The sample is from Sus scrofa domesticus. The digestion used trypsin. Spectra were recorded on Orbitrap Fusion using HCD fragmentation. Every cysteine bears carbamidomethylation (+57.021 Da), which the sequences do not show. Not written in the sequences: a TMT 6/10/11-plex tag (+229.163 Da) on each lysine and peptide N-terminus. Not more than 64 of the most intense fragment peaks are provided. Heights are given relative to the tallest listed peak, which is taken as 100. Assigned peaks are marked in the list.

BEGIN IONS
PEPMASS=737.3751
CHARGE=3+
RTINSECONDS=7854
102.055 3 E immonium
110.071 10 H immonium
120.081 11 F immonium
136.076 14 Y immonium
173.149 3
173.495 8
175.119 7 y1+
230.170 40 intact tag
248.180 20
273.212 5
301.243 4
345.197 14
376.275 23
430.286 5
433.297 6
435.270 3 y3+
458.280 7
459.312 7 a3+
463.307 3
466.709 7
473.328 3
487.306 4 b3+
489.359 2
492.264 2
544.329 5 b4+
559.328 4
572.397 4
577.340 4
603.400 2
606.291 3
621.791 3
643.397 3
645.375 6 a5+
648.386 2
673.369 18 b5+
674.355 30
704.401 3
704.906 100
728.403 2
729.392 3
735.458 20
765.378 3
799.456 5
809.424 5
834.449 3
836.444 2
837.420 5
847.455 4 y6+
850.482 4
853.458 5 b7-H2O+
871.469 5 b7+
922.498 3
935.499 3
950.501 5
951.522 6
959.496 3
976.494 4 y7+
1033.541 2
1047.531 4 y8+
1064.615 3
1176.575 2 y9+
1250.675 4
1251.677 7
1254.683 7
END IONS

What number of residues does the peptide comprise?
Residues: 17.

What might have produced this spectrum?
{"GTVGEPTYEAEFQHFLR": 0.99}

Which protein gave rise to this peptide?
Cytoplasmic dynein 1 heavy chain 1 (A0A480ITF4), residues 3914 to 3930; it is shared, with other genes numbering 18.

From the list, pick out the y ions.
y1, y3, y6, y7, y8 and y9.